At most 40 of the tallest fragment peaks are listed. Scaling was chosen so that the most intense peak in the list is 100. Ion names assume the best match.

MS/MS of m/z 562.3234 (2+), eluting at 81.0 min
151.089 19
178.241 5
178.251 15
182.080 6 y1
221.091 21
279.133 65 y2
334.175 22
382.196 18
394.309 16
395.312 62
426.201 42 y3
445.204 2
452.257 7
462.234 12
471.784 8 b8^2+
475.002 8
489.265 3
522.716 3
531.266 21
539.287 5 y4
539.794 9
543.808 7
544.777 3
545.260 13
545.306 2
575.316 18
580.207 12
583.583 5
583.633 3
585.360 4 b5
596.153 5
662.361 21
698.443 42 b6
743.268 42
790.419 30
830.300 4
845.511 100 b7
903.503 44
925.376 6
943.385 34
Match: KLTELLFPY
How sure: 0.98
Chemical formula: C56H86N10O14
Calculated monoisotopic mass: 1122.6325 Da
Precursor error: -0.2 ppm
Explained intensity: 36%
From protein: Sorting nexin-14 (SNX14, Q9Y5W7)
Observed mass: 1122.632 Da
Order not shown by the fragments: K1-L5
Likely also present: FADDMYSLY, 2+, precursor 562.73. Ions: y3 382.196, y4 545.260, b5 580.207, b6 743.268, b7 830.300, b8 943.385

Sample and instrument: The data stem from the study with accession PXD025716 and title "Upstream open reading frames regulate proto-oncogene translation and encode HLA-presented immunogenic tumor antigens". The sample originates from Homo sapiens. Sample conditions: material: CD34-enriched hematopoietic progenitor cells from mobilized blood; clinical group: benign (no hematological malignancy); extract: HLA class I peptides (W6/32 immunoaffinity); method: nano-LC-MS/MS, Orbitrap Fusion Lumos, CID, positive. Digestion: none; peptides measured without protease treatment. Fragmentation by CID.